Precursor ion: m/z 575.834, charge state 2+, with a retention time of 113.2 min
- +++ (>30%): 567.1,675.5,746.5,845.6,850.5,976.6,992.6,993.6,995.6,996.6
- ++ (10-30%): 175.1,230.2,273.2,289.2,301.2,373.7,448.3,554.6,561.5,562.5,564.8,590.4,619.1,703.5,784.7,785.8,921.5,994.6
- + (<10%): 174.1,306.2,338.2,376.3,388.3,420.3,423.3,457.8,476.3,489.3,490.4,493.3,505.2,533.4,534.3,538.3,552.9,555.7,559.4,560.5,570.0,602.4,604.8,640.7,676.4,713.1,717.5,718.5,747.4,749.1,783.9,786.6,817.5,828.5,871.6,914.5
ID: [TMT6plex]-AFLNAVMR (prob. 99%)
Molecular formula: C49[13C]4H88N13[15N]O12S
Theoretical neutral mass: 1149.6531 Da
Source protein: Chromodomain-helicase-DNA-binding protein 3 (CHD3, Q12873)
Position in protein: 1419-1426
Organism: Homo sapiens
Order taken from the database: none
What each peak is:
- b6, 845.6
- b5, 746.5
- y7, 850.5
- b7, 976.6
- b4, 675.5
- parent-H2O(2+), 567.1
- b2, 448.3
- y6, 703.5
- b1, 301.2
- y2-NH3, 289.2
- b3, 561.5
- y1, 175.1
- y5, 590.4
- a1, 273.2
- a6, 817.5
- a5, 718.5
- y4, 476.3
- y3-NH3, 388.3
- a3, 533.4
- a2, 420.3
- b4 13C, 676.4
- y2, 306.2
- b6-NH3, 828.5
- b5 13C, 747.4

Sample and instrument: The sample was prepared from Homo sapiens. Sample conditions: run type: fraction series; strain: Jurkat; material: cells; health: T-cell acute lymphoblastic leukemia cell line; time: 4 hours; tmt channels: vehicle (DMSO) x3, ALV1 1 µM, ALV2 1 µM; fraction: 8. Protein cleavage by trypsin. Instrument used: Orbitrap Fusion Lumos. Fragmentation used: CID. Expect fragment mass errors of up to 0.5 m/z.